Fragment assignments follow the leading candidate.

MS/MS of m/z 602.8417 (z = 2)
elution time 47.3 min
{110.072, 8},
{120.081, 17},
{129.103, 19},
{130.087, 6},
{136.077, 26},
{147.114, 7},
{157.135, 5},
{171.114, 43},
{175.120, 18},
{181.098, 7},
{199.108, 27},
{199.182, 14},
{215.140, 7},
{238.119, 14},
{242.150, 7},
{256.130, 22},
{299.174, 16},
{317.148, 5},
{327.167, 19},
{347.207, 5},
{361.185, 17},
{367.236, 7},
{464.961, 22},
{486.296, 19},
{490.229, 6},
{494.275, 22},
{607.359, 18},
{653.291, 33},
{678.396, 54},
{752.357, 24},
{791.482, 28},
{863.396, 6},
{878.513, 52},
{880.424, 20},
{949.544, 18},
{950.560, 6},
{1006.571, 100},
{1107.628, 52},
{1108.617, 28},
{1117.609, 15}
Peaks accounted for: y1 +R = 175.120, y3 +TA = 347.207, y4 +F = 494.275, y5 +L = 607.359, y6 +A = 678.396, y7 +I = 791.482, y8 +S = 878.513, y9 +A = 949.544, y10 +G = 1006.571, y11 +T = 1107.628, b2 +PT = 199.108, b3 +G = 256.130, b4 +A = 327.167, b2-18 = 181.098, b3-18 = 238.119, a2 = 171.114, a4 = 299.174, int(TGAS) = 317.148, immonium F = 120.081
Ranking:
  PTGASIALFTAR	99%
Modified residues: none | Elemental formula: C54H89N15O16 | Precursor error: +6.4 ppm | Explained intensity: 64% | Cleavages seen: 10 of 11 | Taxon: Homo sapiens | Precursor neutral mass: 1203.669 Da | Residues the ladder does not order: T10-A11

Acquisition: Biological source: Homo sapiens. Fragmentation technique: HCD.